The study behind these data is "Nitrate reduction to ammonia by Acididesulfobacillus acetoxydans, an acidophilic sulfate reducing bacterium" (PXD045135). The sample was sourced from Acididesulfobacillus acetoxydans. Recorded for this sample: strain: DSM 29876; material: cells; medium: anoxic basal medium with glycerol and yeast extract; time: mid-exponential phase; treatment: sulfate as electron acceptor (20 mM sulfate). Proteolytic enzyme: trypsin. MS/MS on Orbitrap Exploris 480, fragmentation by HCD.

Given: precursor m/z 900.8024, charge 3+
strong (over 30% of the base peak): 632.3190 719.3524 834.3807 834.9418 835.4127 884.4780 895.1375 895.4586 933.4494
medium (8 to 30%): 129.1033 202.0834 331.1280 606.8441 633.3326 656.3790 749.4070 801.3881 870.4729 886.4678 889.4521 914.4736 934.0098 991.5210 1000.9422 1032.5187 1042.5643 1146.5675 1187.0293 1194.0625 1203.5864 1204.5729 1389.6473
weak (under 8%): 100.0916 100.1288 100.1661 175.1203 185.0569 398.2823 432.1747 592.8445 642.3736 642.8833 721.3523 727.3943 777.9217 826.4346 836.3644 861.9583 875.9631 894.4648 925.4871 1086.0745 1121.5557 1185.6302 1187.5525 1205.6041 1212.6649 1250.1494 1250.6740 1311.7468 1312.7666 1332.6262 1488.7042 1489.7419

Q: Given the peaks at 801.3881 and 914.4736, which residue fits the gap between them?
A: The interval measures 113.0855 and matches leucine or isoleucine (L/I), residue mass 113.0841.

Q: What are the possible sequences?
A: {"SNETVNRIKGLVGEGNVVDSPSAMAR": "firm"}

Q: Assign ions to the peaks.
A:
mz,ion
175.1203,y1
185.0569,b2-17
202.0834,b2
331.1280,b3
432.1747,b4
606.8441,b11^2+
632.3190,y6
656.3790,b12^2+
719.3524,y7
749.4070,b14^2+
777.9217,b15^2+
801.3881,b7
826.4346,b16-17^2+
834.3807,y8
834.9418,b16^2+
875.9631,b17-17^2+
884.4780,b17^2+
914.4736,b8
925.4871,b18-17^2+
933.4494,y9
934.0098,b18^2+
991.5210,b19^2+
1032.5187,y10
1042.5643,b9
1146.5675,y11
1185.6302,y23^2+
1203.5864,y12
1212.6649,b11
1250.1494,y24^2+
1311.7468,b12
1332.6262,y13
1389.6473,y14
1488.7042,y15

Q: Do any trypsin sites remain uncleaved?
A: 2, C-terminal to R7 and K9.

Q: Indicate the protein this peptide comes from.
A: CO dehydrogenase flavoprotein-like, FAD-binding, subdomain 2 (DEACI_0106, A0A8S0VVH4), residues 2 to 27.

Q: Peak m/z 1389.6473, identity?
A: The m/z 1389.6473 peak is y14, meaning the last 14 residues (GEGNVVDSPSAMAR), charge 1+.

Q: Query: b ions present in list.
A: b2, b3, b4, b7, b8, b9, b11, b12, b14, b15, b16, b17, b18 and b19.